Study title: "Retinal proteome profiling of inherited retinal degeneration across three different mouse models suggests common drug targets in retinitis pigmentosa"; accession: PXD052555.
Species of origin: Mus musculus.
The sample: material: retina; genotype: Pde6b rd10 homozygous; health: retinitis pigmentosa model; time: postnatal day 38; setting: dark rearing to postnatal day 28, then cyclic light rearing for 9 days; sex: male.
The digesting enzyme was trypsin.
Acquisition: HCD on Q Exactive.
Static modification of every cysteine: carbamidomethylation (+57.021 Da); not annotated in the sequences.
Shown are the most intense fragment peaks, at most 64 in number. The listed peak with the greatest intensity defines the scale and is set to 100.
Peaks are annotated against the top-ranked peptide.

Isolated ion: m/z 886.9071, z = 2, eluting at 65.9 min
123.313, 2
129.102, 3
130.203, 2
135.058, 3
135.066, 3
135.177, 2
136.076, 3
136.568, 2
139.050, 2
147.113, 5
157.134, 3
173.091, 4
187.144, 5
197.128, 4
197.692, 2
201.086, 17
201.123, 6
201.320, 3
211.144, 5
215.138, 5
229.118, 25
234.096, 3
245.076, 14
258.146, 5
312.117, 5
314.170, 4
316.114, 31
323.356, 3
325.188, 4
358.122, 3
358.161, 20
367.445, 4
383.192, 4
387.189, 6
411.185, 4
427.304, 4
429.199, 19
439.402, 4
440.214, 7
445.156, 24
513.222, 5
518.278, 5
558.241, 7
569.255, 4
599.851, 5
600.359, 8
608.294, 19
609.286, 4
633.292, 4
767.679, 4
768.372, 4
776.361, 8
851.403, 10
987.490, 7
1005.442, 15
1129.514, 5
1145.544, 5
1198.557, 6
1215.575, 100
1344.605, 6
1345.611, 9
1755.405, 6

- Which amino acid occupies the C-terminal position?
  K = lysine.

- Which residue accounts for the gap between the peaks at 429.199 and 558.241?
  The gap amounts to 129.042; the matching residue is glutamate (E) at residue mass 129.043.

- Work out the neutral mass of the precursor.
  Take the m/z, subtract 1.00728, multiply what remains by 2, and you get 1771.800 Da.

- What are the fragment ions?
  129.102: y1-H2O, 147.113: y1, 173.091: int. EA-CO, 201.086: int. EA, 201.123: a2, 211.144: int. PL, 229.118: b2, 245.076: int. DE, 258.146: y2-H2O, 316.114: int. DEA, 325.188: int. PLN, 358.161: b3, 387.189: y3-H2O, 411.185: b4-H2O, 429.199: b4, 440.214: int. PLND, 445.156: int. DEAE, 518.278: y4, 558.241: b5, 569.255: int. PLNDE, 608.294: y10^2+, 768.372: b7, 776.361: y6, 1005.442: y8, 1198.557: y10-NH3, 1215.575: y10, 1344.605: y11, 1345.611: y11 isotope

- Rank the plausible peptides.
  IDEAEPLNDEELEEK (confidence 99%)

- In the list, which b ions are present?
  b2, b3, b4, b5 and b7.